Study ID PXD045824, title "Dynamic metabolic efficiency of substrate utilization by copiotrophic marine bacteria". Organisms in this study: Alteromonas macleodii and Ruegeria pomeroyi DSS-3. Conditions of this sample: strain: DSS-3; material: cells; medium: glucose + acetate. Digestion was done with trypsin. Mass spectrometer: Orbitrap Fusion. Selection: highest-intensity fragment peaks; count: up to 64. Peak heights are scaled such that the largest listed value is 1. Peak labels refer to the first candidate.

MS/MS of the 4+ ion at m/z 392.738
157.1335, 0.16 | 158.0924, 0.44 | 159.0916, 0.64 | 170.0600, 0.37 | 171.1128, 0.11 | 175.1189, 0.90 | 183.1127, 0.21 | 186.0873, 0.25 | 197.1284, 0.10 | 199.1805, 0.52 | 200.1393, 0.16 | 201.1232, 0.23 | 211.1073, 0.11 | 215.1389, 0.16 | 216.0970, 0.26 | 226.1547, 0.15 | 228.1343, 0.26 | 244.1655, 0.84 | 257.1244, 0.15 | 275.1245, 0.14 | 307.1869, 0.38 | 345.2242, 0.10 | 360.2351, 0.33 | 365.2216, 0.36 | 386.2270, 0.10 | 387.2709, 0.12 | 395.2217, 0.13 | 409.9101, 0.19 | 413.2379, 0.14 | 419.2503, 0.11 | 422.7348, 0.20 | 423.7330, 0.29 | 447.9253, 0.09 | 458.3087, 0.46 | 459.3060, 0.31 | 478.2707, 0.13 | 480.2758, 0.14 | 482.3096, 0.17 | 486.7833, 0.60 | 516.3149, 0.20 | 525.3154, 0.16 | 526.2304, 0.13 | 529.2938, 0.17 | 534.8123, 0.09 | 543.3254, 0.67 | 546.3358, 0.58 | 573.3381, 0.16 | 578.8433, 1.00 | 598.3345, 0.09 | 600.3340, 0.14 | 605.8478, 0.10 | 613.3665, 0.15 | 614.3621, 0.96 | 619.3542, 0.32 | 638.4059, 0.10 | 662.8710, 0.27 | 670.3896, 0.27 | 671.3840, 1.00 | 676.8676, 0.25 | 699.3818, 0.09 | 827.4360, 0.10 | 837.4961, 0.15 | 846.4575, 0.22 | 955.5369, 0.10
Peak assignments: {"y1-NH3": 158.09, "AV internal": 171.11, "y1": 175.12, "NA internal": 186.09, "a2": 199.18, "IN-CO internal": 200.14, "IN internal": 228.13, "NAA internal": 257.12, "y3": 345.22, "y6^2": 365.22, "y10^3": 386.23, "y11^3": 409.91, "y7^2": 422.73, "y12^3": 447.93, "y4": 458.31, "y8-NH3^2": 478.27, "y8^2": 486.78, "y9-NH3^2": 534.81, "y9^2": 543.33, "y5": 573.34, "y10^2": 578.84, "y11-NH3^2": 605.85, "y11^2": 614.36, "y12-NH3^2": 662.87, "y12^2": 671.38, "y7-NH3": 827.44, "y8-NH3": 955.54}
Sequence: LINAAIKDRDIAVR
Certainty: confident
PTMs: none
Monoisotopic mass: 1566.9206 Da
Matched intensity: 53%
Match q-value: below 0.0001
Order not shown by the fragments: A12-V13
Likely also present: TNLGGWSVGKR [z=3] - b2 216.10, y3 360.24, y4 459.31, y5 546.34, y8 846.46